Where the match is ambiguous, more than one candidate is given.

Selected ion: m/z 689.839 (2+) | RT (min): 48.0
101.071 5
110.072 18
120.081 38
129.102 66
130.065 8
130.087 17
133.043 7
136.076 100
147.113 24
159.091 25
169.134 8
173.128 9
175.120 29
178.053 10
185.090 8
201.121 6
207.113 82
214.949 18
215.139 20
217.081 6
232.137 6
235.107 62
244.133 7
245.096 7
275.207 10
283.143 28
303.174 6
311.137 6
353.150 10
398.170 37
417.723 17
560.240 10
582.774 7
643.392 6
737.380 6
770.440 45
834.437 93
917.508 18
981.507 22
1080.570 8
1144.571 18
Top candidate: SFYFPM(ox)SIDKK
How sure: near certain, 99%
Close rivals: none found
Mods: oxidation on M6
Elemental formula: C65H95N13O18S
Monoisotopic mass: 1377.6639 Da
Matched intensity: 78%
Bond coverage: 6 of 10
Source protein: Coagulation factor XIII B chain (F13B, P05160)
Species: Homo sapiens
Assignments:
120.081  imm. F
129.102  y1-H2O
130.087  y1-NH3
136.076  imm. Y
147.113  y1
173.128  int SI-CO
201.121  int SI
207.113  a2
235.107  b2
245.096  int PM(ox)
275.207  y2
283.143  int FY-CO
311.137  int FY
398.170  b3
417.723  y7 2+
560.240  int PM(ox)SID
737.380  y6
770.440  y7-CH4SO
834.437  y7
917.508  y8-CH4SO
981.507  y8
1080.570  y9-CH4SO
1144.571  y9

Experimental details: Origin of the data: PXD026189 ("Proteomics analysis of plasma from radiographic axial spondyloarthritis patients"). Sample source (organism): Homo sapiens. Sample details: material: depleted plasma; treatment: adalimumab; clinical group: axial spondyloarthritis, responder. The digesting enzyme was trypsin. Spectrometer: Q Exactive HF.